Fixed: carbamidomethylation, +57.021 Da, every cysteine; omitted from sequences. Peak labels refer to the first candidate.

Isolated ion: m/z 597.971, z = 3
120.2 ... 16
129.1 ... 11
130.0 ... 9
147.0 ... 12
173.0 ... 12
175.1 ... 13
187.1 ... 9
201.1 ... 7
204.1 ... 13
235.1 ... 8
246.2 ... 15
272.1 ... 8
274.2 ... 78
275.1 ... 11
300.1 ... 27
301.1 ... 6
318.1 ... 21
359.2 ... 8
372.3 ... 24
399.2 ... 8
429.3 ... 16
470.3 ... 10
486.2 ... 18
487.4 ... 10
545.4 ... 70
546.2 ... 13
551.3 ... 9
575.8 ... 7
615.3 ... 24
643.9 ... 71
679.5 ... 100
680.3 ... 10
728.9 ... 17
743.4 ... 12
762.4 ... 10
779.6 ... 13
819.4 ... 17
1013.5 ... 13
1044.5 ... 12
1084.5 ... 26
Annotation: y1 +R (175.1), y2 +V (274.2), y4 +RD (545.4), y6 +TP (743.4), y9 +SVD (1044.5), y10^2 +G (551.3), y13^2 +GGA (643.9), y14^2 +A (679.5), y15^2 +V (728.9), y15^3 (486.2), y16^2 +T (779.6), b2 +FS (235.1), b13^2 (575.8), y10-NH3 (1084.5), b3-H2O (318.1), y6^2 or y3-NH3 (372.3), y12^2 or b14-H2O^2 (615.3), immonium F (120.2), y4 M+1 (546.2)
Peptide candidates:
* FSTVAGGAGSVDTPRDVR, very strong, 99%
Calculated monoisotopic mass: 1790.8911 Da
Cleavages seen: 11 of 17
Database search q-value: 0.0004
Neutral mass: 1790.891 Da
Stretches of unproven order: F1-S2, G6-A8, S10-D12, R15-D16

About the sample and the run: Species listed for the study: Rhizobium sp. Leaf68 and Sphingomonas sp. Leaf257. Digestion enzyme: trypsin. The mass spectrometer used was Orbitrap Fusion, with HCD as the fragmentation method. Fragment masses are of low resolution, good to about 0.5 m/z.